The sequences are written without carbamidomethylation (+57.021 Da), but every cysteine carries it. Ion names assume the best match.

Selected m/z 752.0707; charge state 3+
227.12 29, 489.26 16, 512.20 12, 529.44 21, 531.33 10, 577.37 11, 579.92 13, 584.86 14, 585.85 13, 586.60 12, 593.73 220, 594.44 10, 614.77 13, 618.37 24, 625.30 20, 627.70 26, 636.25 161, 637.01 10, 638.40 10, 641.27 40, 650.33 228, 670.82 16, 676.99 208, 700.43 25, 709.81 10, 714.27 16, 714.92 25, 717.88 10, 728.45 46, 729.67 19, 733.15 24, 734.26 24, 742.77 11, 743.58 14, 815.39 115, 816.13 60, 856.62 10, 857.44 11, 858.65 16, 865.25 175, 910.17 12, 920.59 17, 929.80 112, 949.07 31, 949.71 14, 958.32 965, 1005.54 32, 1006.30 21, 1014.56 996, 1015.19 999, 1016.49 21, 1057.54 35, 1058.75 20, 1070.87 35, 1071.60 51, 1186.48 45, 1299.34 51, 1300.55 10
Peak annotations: b_2+ 227.12, y_10++ 593.73, b_6+ 625.30, y_18+++ 676.99, y_12++ 700.43, y_6+ 728.45, y_14++ 815.39, y_15++ 865.25, y_16++ 929.80, y_17-H2O++ 949.07, y_17++ 958.32, y_18-H2O++ 1005.54, y_18++ 1014.56
Candidate peptides: {"ILIGEVTEVDVTKEPFAHEK": 0.99}
Modified residues: none; Molecular formula: C102H164N24O33; Calculated mass: 2253.1893 Da; Bonds covered: 8 of 19; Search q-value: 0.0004; Observed mass: 2253.190 Da

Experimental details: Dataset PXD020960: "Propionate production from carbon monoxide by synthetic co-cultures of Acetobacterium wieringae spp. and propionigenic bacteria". Species in the dataset: Acetobacterium wieringae and Anaerotignum neopropionicum DSM 3847. Conditions of this sample: strain: Acetobacterium wieringae strain JM + Anaerotignum neopropionicum DSM 3847; material: cell pellet; treatment: carbon monoxide with 20 mM acetate; medium: basal medium with 1 mM formate, 0.1 g/L yeast extract, 20 mM acetate, CO/N2/CO2 (50:30:20) headspace; time: day 15; extract: SDS lysate, in-gel trypsin digest; fraction: gel slice 1. For digestion, trypsin was used. Fragment spectra were generated by CID and measured on LTQ Orbitrap. Low-resolution MS/MS; allow 0.5 m/z on fragment masses.